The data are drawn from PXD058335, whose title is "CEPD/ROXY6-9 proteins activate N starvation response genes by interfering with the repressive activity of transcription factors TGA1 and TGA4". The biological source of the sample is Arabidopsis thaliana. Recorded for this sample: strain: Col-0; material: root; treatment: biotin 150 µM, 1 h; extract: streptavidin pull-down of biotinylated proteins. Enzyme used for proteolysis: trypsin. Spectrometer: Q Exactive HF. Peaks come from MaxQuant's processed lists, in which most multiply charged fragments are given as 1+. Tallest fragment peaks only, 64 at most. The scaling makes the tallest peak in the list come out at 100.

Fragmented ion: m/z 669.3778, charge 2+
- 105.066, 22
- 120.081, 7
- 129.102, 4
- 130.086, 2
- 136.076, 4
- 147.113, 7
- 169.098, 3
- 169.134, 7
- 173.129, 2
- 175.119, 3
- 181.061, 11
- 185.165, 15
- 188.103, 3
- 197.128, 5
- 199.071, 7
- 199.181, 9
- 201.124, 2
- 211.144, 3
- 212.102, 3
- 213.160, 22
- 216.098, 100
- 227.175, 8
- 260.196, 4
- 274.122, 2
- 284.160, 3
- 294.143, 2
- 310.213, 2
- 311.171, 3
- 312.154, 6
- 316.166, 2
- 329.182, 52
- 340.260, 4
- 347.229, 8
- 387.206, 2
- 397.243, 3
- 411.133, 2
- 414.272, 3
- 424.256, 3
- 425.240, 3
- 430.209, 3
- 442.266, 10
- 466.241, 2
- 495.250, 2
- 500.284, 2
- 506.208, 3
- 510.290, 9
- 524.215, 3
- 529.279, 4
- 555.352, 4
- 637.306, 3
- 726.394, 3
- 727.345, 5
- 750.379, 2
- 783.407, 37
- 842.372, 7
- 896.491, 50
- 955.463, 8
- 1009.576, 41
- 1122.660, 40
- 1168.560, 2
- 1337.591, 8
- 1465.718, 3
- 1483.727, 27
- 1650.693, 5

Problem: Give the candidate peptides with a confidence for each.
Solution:
#1 SQLLLLC[Carbamidomethyl]YSLK 0.99

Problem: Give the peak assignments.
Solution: 147.113 -> y1; 260.196 -> y2; 347.229 -> y3; 510.290 -> y4; 783.407 -> y6; 896.491 -> y7; 1009.576 -> y8; 1122.660 -> y9; 216.098 -> b2; 329.182 -> b3; 442.266 -> b4; 555.352 -> b5; 129.102 -> y1-H2O; 130.086 -> y1-NH3; 199.071 -> b2-NH3; 311.171 -> b3-H2O; 312.154 -> b3-NH3; 424.256 -> b4-H2O; 425.240 -> b4-NH3; 188.103 -> a2; 414.272 -> a4; 173.129 -> int SL-CO; 199.181 -> int LL-CO; 201.124 -> int SL; 227.175 -> int LL; 274.122 -> int LC[Carbamidomethyl]; 340.260 -> int LLL; 387.206 -> int LLC[Carbamidomethyl]; 411.133 -> int C[Carbamidomethyl]YS; 524.215 -> int LC[Carbamidomethyl]YS; 136.076 -> Imm-Y

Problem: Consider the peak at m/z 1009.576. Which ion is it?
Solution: m/z 1009.576 = y8; the last 8 residues (LLLCYSLK), charge 1+.